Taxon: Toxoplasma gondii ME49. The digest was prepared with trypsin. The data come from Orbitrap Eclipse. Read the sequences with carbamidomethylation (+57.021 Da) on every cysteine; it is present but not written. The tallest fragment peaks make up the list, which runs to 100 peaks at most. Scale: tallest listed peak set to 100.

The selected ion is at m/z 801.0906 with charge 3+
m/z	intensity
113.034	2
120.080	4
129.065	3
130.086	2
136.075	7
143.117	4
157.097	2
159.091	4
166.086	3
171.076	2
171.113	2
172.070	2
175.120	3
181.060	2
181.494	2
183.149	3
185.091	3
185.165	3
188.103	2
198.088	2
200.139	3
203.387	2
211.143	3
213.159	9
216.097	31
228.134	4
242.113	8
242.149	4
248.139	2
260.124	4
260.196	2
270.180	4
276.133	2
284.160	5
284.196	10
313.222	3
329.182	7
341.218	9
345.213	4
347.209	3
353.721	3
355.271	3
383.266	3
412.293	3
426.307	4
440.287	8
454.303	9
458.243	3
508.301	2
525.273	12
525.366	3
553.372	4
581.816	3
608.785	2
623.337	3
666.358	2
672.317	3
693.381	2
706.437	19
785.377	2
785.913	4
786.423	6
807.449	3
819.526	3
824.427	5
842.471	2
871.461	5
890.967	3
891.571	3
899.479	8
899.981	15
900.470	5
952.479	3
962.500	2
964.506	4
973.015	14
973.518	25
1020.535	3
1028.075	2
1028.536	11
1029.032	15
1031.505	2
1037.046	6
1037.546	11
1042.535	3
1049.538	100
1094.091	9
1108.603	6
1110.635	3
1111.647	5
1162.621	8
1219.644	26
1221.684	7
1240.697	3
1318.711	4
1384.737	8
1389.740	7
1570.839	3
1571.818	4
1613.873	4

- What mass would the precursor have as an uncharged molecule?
  It is 2400.250 Da, since (m/z − 1.00728) × 3 gives that value.

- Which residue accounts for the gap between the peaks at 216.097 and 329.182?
  The gap amounts to 113.085; the matching residue is leucine or isoleucine (L/I) at residue mass 113.084.

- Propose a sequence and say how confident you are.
  TNIQFGGLWYLNDKKDTFLK 99%

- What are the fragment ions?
  y2 +LK 260.196; y5 +DTF 623.337; y9 1108.603; y10 +L 1221.684; y11 +Y 1384.737; y12 +W 1570.839; y12^2+ 785.913; y13^2+ +L 842.471; y15^2+ +GG 899.479; y16^2+ +F 973.015; y17^2+ +Q 1037.046; b2 +TN 216.097; b3 +I 329.182; y1-17 130.086; y15-17^2+ 890.967; y16-17^2+ 964.506; y17-17^2+ 1028.536; b2-18 198.088; a2 188.103; internal GGL 228.134; F immonium 120.080; Y immonium 136.075; W immonium 159.091; y15^2+ iso1 899.981; y16^2+ iso1 973.518; y17-17^2+ iso1 1029.032; y17^2+ iso1 1037.546
Apparently also in the isolation window: VLAVGLPQSAASVFSR, charge 2, m/z 801.45; its peaks: y1 175.120; b2 213.159; b3 284.196; b4 383.266; b5 440.287; b6 553.372; y6 666.358; y8 824.427; y9 952.479; y10 1049.538; y11 1162.621; y12 1219.644; y13 1318.711; y14 1389.740